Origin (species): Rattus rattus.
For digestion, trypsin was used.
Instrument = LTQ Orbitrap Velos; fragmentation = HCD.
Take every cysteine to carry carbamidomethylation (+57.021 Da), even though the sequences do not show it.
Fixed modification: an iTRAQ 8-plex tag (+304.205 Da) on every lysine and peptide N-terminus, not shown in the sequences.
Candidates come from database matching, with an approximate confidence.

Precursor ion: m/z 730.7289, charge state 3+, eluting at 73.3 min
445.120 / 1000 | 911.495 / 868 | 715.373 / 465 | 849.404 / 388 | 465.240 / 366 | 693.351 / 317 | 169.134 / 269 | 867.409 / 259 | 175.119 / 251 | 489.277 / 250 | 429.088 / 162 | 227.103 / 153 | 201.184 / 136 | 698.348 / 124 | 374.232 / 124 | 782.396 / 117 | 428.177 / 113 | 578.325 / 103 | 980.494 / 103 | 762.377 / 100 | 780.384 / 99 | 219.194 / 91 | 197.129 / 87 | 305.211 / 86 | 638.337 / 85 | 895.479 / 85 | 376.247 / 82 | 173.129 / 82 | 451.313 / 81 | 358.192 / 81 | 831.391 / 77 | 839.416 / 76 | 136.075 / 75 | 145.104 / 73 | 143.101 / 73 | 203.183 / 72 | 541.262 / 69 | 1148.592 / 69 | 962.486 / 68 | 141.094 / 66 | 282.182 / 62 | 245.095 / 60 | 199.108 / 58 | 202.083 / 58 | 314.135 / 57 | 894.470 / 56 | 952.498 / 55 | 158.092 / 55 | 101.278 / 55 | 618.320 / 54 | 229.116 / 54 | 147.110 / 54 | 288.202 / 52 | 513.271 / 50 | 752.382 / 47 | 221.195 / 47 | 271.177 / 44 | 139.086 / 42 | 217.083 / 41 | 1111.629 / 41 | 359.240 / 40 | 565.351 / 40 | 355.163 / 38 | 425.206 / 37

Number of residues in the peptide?
Residue count: 17.

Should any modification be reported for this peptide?
No, there is none to report.

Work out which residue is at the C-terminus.
Arginine, i.e. R.

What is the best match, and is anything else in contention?
CLDSSLVSLPVPESNLR
Confidence in the match: very strong

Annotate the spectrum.
y1-NH3+ = 158.092; int PV-CO = 169.134; y1+ = 175.119; int PV = 197.129; int PE-CO = 199.108; int SN = 202.083; int ES = 217.083; int PE = 227.103; int LD = 229.116; y2-NH3+ = 271.177; y2+ = 288.202; intact tag = 305.211; int PES = 314.135; y6++ = 358.192; int PESN = 428.177; b1+ = 465.240; y4+ = 489.277; int PESNL = 541.262; b2+ = 578.325; y5+ = 618.320; b3+ = 693.351; y6-NH3+ = 698.348; y6+ = 715.373; a4+ = 752.382; b4-H2O+ = 762.377; b4+ = 780.384; a5+ = 839.416; b5-H2O+ = 849.404; b5+ = 867.409; y8-NH3+ = 894.470; y8+ = 911.495; a6+ = 952.498; b6-H2O+ = 962.486; b6+ = 980.494; b8-H2O+ = 1148.592